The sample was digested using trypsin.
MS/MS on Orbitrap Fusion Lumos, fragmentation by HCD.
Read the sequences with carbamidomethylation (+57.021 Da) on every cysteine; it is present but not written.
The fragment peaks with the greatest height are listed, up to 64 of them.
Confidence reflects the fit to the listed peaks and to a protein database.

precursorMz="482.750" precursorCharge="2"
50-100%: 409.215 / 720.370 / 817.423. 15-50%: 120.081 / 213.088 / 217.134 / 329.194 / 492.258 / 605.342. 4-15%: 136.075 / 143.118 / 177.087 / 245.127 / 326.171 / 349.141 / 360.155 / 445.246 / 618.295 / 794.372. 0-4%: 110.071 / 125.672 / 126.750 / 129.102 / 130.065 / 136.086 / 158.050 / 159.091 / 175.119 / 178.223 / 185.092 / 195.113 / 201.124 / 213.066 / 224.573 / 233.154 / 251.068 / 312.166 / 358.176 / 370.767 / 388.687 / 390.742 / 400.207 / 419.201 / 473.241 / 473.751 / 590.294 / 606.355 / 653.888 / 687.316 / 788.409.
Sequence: FPDIYGPR (99%)
Matched intensity: 85%; Bond coverage: 6 of 7; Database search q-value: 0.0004; Species: Mus musculus
Peak annotations: 175.119 = y1 | 329.194 = y3 | 492.258 = y4 | 605.342 = y5 | 720.370 = y6 | 817.423 = y7 | 409.215 = y7^2+ | 245.127 = b2 | 360.155 = b3 | 473.241 = b4 | 312.166 = y3-17 | 400.207 = y7-18^2+ | 618.295 = b5-18 | 217.134 = a2 | 445.246 = a4 | 185.092 = int(PD-28) | 213.088 = int(PD) | 326.171 = int(PDI) | 120.081 = F immonium | 136.075 = Y immonium